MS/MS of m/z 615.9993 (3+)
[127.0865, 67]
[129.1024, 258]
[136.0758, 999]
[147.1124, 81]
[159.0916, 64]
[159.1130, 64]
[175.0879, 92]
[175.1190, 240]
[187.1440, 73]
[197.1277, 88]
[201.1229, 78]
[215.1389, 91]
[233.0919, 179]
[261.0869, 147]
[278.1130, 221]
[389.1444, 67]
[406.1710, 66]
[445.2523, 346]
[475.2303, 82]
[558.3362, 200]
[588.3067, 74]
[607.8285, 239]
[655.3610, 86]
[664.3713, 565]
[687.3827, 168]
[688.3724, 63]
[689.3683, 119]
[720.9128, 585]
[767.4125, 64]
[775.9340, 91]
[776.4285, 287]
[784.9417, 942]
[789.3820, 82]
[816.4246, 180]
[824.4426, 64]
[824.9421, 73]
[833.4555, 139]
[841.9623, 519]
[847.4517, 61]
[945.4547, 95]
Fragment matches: 136.08 imm(Y), 175.12 y1, 261.09 b2-17, 278.11 b2, 389.14 b3-17, 406.17 b3, 445.25 y4, 558.34 y5, 607.83 y10^2, 655.36 y11-18^2, 664.37 y11^2, 687.38 y6, 720.91 y12^2, 775.93 y13-18^2, 776.43 y13-17^2, 784.94 y13^2, 816.42 y7, 833.46 y14-17^2, 841.96 y14^2
Top hit: YNQLLRIEEELGNVR [99%]
Modified residues: none
Mass error: +0.9 ppm
Explained intensity: 76%
Cleavages seen: 10 of 14
Precursor neutral mass: 1844.976 Da
Stretches of unproven order: R6-E8, G12-V14

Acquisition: The proteins underwent trypsin digestion. The instrument in this experiment was Q Exactive HF.